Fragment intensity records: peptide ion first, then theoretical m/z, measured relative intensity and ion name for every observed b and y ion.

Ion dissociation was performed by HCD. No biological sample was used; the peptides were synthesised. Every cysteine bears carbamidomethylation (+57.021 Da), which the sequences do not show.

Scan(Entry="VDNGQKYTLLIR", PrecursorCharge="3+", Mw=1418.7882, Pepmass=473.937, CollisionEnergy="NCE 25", mzs=np.array([175.119,201.147,215.103,257.689,288.203,308.213,329.146,386.167,389.745,401.287,453.719,453.792,514.226,514.371,517.821,546.332,566.803,603.354,615.419,642.321,660.867,778.482,906.432,906.577,1019.516]), intensities=np.array([8,1,17,1,8,1,28,1,1,21,2,3,2,18,1,15,1,67,15,2,100,9,3,4,1]), label=["y1","y3^2+","b2","y4^2+","y2","y5^2+","b3","b4","y6^2+","y3","b8^2+","y7^2+","b5","y4","y8^2+","y9^2+","b10^2+","y10^2+","y5","b6","y11^2+","y6","b8","y7","b9"])

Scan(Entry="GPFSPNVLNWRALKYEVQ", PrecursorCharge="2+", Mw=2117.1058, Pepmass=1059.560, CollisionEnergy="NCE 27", mzs=np.array([147.076,155.081,246.145,302.150,375.187,389.182,538.251,600.278,666.346,699.346,790.938,812.430,850.467,865.473,872.470,908.989,926.473,936.991,982.523,986.526,1006.568,1031.049,1192.647,1306.690,1339.691,1419.774,1452.775,1518.843,1580.870,1729.938,1816.970]), intensities=np.array([29,7,8,7,4,16,10,4,11,8,11,5,12,45,32,20,4,53,8,100,6,6,10,13,3,17,14,4,12,20,3]), label=["y1","b2","y2","b3","y3","b4","y4","b6","y5","b7","b14^2+","b8","y7","y14^2+","b15^2+","y15^2+","b9","b16^2+","y16^2+","b17^2+","y8","y17^2+","y9","y10","b12","y11","b13","y12","b14","y14","y15"])

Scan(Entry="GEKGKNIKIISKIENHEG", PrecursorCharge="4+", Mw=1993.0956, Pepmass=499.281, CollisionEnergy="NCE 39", mzs=np.array([187.071,205.082,342.141,372.188,428.256,456.184,484.798,500.283,513.764,541.340,585.226,698.310,727.410,913.437,1026.521]), intensities=np.array([100,16,44,12,28,17,25,20,15,39,49,15,29,22,16]), label=["b2","y2","y3","b4","b8^2+","y4","b9^2+","b5","y9^2+","b10^2+","y5","y6","b7","y8","y9"])